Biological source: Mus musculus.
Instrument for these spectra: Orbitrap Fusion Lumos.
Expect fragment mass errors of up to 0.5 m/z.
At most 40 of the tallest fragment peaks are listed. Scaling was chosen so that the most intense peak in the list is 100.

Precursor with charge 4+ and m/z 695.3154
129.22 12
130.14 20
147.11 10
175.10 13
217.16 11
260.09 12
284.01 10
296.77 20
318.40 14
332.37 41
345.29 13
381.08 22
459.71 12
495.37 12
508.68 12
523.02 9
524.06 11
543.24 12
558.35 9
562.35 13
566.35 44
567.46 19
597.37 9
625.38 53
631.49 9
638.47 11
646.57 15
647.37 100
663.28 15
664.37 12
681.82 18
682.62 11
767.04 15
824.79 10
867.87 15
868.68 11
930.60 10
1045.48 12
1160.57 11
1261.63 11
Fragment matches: y1 147.11; y5 558.35; y8 930.60; y9 1045.48; y10 1160.57; y11 1261.63; y11 2+ 631.49; y12 2+ 681.82; y14 2+ 767.04; y15 2+ 824.79; b9 2+ 523.02; y1-H2O 129.22; y1-NH3 130.14; b6-NH3 647.37; b6-H3PO4 2+ 284.01; b7-H3PO4 663.28; b7-H3PO4 2+ 332.37; b7 2+ or b8-H3PO4 2+ 381.08; b6-H3PO4 or b10 2+ 566.35; y16 2+ or b16 2+ 867.87
Call: APTRGT[Phospho]PPWSDGLTTDDSERPQEGK
How sure: 0.60
Other contenders: APT[Phospho]RGTPPWSDGLTTDDSERPQEGK, 0.40
The site of the modification is ambiguous.
Protein: Rab-like protein 6 (Rabl6, Q5U3K5) | Location: 521-545 | Species: Mus musculus